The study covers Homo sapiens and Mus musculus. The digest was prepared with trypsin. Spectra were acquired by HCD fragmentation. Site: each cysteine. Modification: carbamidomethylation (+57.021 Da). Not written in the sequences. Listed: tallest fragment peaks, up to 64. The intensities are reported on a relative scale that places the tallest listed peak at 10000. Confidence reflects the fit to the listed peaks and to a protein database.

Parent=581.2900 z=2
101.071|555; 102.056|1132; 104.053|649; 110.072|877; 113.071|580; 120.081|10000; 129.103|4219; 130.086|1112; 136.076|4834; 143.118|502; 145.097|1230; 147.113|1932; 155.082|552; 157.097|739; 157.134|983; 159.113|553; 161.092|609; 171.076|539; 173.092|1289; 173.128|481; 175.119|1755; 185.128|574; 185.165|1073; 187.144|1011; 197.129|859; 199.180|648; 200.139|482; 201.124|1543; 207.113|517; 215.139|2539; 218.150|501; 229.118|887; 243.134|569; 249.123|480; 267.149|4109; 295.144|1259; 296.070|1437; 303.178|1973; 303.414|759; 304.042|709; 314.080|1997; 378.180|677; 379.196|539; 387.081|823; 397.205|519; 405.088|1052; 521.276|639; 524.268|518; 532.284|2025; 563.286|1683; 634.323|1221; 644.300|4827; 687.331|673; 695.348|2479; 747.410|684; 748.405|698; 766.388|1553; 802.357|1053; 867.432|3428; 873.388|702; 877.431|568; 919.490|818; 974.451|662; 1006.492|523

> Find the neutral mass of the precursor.
Mass (neutral) 1160.565 Da, computed as (m/z − 1.00728) × 2.

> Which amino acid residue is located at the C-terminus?
Arginine (R).

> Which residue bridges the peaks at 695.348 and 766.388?
Spacing 71.040 -> alanine (A), residue mass 71.037.

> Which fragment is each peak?
175.119 [y(1) +R], 532.284 [y(5)], 695.348 [y(6) +Y], 766.388 [y(7) +A], 867.432 [y(8) +T], 295.144 [b(2) +FF], 378.180 [b(3)-H2O], 267.149 [a(2)], 120.081 [F immonium], 136.076 [Y immonium]

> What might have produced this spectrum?
FFTAYSVNGR
Reliability: 0.99
Alternative assignments: -

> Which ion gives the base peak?
What appears at m/z 120.081 is F immonium, namely the immonium ion of phenylalanine.

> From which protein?
Calcium-activated chloride channel regulator 4A (Clca4a, Q6Q473, Mus musculus), residues 665 to 674 (other genes whose proteins hold it: 1).